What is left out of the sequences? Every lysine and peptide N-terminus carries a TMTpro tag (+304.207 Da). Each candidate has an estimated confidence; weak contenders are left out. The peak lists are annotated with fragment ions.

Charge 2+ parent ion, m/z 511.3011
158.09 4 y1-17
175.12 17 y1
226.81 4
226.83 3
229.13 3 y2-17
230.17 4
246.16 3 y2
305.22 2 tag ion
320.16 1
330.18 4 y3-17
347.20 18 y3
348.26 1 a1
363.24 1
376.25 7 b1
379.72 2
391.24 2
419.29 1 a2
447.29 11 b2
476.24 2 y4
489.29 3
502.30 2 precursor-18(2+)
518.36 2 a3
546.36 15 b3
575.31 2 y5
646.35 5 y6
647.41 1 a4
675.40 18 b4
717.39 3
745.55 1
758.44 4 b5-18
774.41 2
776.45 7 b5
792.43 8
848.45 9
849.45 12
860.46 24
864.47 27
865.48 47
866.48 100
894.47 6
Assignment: AAVETAR, near certain, 99%
PTMs: only the fixed ones | Precursor error: -1.2 ppm | Explained intensity: 33% | Cleavages seen: 6 of 6 | Residues the ladder does not order: none

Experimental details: The proteins underwent trypsin digestion. Acquired on Orbitrap Fusion Lumos.